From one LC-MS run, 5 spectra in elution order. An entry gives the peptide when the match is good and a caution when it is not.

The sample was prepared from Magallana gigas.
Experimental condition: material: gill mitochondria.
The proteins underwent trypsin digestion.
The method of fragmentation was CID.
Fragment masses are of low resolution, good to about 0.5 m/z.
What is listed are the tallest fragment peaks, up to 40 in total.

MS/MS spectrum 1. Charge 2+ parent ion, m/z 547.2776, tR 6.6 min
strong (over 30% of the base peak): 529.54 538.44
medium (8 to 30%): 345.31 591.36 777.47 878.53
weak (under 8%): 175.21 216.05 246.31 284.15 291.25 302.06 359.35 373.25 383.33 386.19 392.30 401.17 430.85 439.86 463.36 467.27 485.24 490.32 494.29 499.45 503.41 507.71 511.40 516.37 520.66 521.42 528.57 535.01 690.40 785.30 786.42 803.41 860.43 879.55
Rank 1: NTTSVQATGSK
P(correct): 99%
Mods: none | Calculated monoisotopic mass: 1092.5411 Da | Residues the ladder does not order: N1-T2, S10-K11
Fragment annotation:
- 538.44: p-H2O²⁺
- 878.53: y9
- 777.47: y8
- 591.36: y6
- 690.40: y7
- 463.36: y5
- 485.24: b5-H2O
- 291.25: y3
- 392.30: y4
- 503.41: b5
- 860.43: b9
- 879.55: y9 M+1
- 803.41: b8
- 386.19: b4-H2O

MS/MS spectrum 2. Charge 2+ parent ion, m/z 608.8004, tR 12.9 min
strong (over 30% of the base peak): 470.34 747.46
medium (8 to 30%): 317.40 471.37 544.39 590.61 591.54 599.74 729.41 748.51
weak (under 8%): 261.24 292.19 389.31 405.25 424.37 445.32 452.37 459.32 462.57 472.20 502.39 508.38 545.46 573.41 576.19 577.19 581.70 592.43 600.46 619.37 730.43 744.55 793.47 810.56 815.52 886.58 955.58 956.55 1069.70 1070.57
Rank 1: AEEAANQLQNK isolated at M+1
P(correct): 90%
Mods: none | Calculated monoisotopic mass: 1214.5891 Da | Residues the ladder does not order: A1-E2, N6-Q7
Fragment annotation:
- 261.24: y2
- 744.55: y6
- 389.31: y3
- 815.52: y7
- 502.39: y4
- 810.56: b8-NH3
- 508.38: y9²⁺
- 955.58: b9
- 886.58: y8
- 1069.70: b10

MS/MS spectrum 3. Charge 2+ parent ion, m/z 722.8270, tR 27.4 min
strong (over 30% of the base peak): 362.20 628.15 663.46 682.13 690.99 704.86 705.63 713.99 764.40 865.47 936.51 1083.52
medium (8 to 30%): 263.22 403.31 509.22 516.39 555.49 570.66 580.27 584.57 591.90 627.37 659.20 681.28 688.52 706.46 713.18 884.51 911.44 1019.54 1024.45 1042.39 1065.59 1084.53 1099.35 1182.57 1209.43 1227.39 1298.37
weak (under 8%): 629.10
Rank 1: MDVM[Dioxidation]ATTM[Oxidation]LGQAK
P(correct): 70%
Alternatives: M[Dioxidation]DVMATTM[Oxidation]LGQAK, probability 20%
The doubt is over which residue is modified.
Fragment annotation (top candidate):
- 936.51: y9
- 713.99: p-H2O²⁺
- 865.47: y8
- 764.40: y7
- 663.46: y6
- 516.39: y5
- 509.22: b4
- 403.31: y4
- 1227.39: b11
- 580.27: b5
- 1042.39: b9
- 681.28: b6
- 1209.43: b11-H2O
- 1024.45: b9-H2O
- 911.44: b8-H2O
- 1099.35: b10 or y10

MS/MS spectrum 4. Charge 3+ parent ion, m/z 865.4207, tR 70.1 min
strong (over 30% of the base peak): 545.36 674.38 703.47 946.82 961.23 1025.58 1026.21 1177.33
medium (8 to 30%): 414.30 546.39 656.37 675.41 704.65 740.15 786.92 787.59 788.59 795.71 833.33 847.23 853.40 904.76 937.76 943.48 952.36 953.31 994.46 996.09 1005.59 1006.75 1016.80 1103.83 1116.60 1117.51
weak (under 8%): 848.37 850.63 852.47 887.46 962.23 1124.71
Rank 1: LQFSKVPGSGDPDNFFAIEPTN[Deamidated]GR
P(correct): 85%
Alternatives: another sequence or form, probability 15%
Mods: deamidation on N22 | Calculated monoisotopic mass: 2593.2449 Da | Residues the ladder does not order: L1-Q2, S4-K5, P7-D11, P12-F15, F16-A17, P20-T21, N22-R24
Fragment annotation:
- 946.82: y18²⁺
- 674.38: y6
- 961.23: b18²⁺
- 545.36: y5
- 1025.58: b19²⁺
- 1177.33: y22²⁺
- 703.47: b6
- 1005.59: y9
- 740.15: y13²⁺
- 787.59: y7
- 904.76: b17²⁺
- 795.71: b15²⁺
- 546.39: y5 M+1
- 1016.80: b19-H2O²⁺
- 1116.60: b11
- 1103.83: y21²⁺
- 675.41: y6 M+1
- 1117.51: b11 M+1
- 788.59: y7 M+1
- 1006.75: y9 M+1
- 704.65: b6 M+1
- 996.09: y19²⁺
- 1124.71: b21²⁺

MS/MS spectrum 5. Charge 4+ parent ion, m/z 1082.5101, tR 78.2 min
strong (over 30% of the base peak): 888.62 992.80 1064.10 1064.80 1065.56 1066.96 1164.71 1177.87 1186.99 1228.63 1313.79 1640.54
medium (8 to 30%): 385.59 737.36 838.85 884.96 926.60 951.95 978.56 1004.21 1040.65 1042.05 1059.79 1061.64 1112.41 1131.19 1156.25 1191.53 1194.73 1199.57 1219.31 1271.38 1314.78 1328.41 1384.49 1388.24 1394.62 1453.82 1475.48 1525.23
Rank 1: HTHDNIDTAADNTMDVVQDLLQSLEEAASQAGVVNSM[Oxidation]IEK isolated at M+1
P(correct): 40%
Alternatives: HTHDNIDTAADN[Deamidated]TMDVVQDLLQSLEEAASQAGVVNSM[Oxidation]IEK, probability 10%; HTHDN[Deamidated]IDTAADNTMDVVQDLLQSLEEAASQAGVVNSM[Oxidation]IEK, probability 5%; another sequence or form, probability 45%
The 1 Da shift has two readings: isotope or deamidation.
Fragment annotation (top candidate):
- 992.80: y9
- 1191.53: y11 or b11
- 1004.21: y19²⁺
- 1112.41: b31³⁺
- 1453.82: b26²⁺
- 737.36: y6